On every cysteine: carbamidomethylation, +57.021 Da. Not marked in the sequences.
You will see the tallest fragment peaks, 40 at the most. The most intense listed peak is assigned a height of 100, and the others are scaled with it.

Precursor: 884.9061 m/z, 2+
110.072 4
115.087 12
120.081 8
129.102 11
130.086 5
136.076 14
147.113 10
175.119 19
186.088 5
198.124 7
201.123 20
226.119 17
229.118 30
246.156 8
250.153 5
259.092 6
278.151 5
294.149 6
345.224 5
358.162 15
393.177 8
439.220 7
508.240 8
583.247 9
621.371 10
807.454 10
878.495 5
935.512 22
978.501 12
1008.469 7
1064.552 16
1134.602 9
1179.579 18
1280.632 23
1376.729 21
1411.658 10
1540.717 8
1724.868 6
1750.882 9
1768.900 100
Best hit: VEEMTDEGAWYLVAR
Confidence in the match: good, 90%
Modified residues: none; Backbone bonds with an ion: 12 of 14; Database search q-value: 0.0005; Measured neutral mass: 1767.798 Da; Residues the ladder does not order: V1-E2, Y11-L12
What each peak is:
110.072 4 ?
115.087 12 ?
120.081 8 ?
129.102 11 ?
130.086 5 ?
136.076 14 Imm-Y
147.113 10 ?
175.119 19 y1
186.088 5 ?
198.124 7 ?
201.123 20 a2
226.119 17 ?
229.118 30 b2
246.156 8 y2
250.153 5 ?
259.092 6 int. EE
278.151 5 ?
294.149 6 ?
345.224 5 y3
358.162 15 b3
393.177 8 ?
439.220 7 ?
508.240 8 ?
583.247 9 ?
621.371 10 y5
807.454 10 y6
878.495 5 y7
935.512 22 y8
978.501 12 ?
1008.469 7 ?
1064.552 16 y9
1134.602 9 ?
1179.579 18 y10
1280.632 23 y11
1376.729 21 ?
1411.658 10 y12
1540.717 8 y13
1724.868 6 ?
1750.882 9 ?
1768.900 100 ?

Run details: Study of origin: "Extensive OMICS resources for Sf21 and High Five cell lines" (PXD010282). Species listed for the study: Spodoptera frugiperda and Trichoplusia ni. Sample conditions: strain: Sf21; material: cells; extract: tryptic peptides, high pH reversed-phase prefractionated; method: MaxQuant Andromeda peak list, HCD FTMS. The protease used was trypsin. Charge deconvolution was applied to those fragments whose charge was readable.